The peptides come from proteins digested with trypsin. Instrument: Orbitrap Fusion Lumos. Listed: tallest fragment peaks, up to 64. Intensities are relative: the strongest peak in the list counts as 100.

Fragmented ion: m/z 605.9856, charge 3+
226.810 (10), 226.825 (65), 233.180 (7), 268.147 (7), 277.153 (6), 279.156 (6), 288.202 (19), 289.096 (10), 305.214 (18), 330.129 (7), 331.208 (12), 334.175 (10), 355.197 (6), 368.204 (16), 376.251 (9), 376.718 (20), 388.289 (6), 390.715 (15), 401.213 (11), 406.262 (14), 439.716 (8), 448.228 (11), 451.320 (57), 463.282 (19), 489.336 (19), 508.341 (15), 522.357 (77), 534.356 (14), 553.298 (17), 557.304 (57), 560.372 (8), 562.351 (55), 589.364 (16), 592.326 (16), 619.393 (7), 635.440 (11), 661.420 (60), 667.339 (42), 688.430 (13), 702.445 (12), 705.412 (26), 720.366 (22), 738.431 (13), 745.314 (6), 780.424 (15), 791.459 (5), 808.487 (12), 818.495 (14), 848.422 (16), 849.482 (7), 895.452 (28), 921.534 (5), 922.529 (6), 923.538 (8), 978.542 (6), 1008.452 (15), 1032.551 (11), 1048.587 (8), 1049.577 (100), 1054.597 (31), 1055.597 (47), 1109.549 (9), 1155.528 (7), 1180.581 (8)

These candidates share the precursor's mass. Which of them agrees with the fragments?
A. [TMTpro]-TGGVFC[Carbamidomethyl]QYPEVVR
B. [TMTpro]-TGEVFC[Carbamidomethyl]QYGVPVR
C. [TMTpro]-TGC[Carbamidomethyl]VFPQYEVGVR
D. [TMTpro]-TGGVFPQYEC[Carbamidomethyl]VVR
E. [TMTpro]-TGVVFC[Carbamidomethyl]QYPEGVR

Option E: [TMTpro]-TGVVFC[Carbamidomethyl]QYPEGVR.

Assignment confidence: 0.99
Interpreted peaks:
m/z 331.21: y(3)
m/z 557.30: y(5)
m/z 279.16: y(5)^2+
m/z 720.37: y(6)
m/z 848.42: y(7)
m/z 1008.45: y(8)
m/z 1155.53: y(9)
m/z 406.26: b(1)
m/z 463.28: b(2)
m/z 562.35: b(3)
m/z 661.42: b(4)
m/z 808.49: b(5)
m/z 534.36: a(3)
m/z 305.21: tag ion
Further peaks fit a co-eluting peptide: [TMTpro]-TM[Oxidation]NIDVDAIAK[TMTpro], charge 3, m/z 605.68; its peaks: y(1) 451.32, y(2) 522.36, b(2) 553.30, y(3) 635.44, b(3) 667.34, b(4) 780.42, b(5) 895.45, b(7) 1109.55, b(8) 1180.58